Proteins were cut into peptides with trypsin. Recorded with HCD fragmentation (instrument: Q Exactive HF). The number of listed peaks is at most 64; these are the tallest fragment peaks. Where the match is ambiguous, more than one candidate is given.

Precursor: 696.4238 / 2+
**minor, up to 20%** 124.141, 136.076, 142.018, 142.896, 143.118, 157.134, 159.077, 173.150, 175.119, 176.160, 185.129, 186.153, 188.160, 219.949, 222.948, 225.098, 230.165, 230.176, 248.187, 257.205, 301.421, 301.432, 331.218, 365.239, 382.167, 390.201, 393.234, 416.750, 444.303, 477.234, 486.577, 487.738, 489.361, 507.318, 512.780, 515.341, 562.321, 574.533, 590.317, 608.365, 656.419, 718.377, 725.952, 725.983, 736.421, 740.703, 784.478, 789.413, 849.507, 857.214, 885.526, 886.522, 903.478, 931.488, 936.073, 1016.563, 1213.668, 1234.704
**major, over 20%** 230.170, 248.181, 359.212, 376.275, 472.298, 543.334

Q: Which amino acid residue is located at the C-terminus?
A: Lysine, K.

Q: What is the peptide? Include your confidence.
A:
#1 (+229.16)-ELALQTMK(+229.16): firm

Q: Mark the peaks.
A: {"intact tag": 230.170, "b3": 543.334, "y1": 376.275, "b1": 359.212, "b2": 472.298, "a1": 331.218, "b4": 656.419, "b5": 784.478, "y3": 608.365, "y4": 736.421, "y2": 507.318, "b7": 1016.563, "b6": 885.526, "a3": 515.341, "y5": 849.507, "a2": 444.303}

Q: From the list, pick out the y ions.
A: y1, y2, y3, y4 and y5.

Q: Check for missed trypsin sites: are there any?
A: None.

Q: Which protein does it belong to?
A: ATP-dependent RNA helicase DDX54 (Ddx54, Q8K4L0), residues 176 to 183.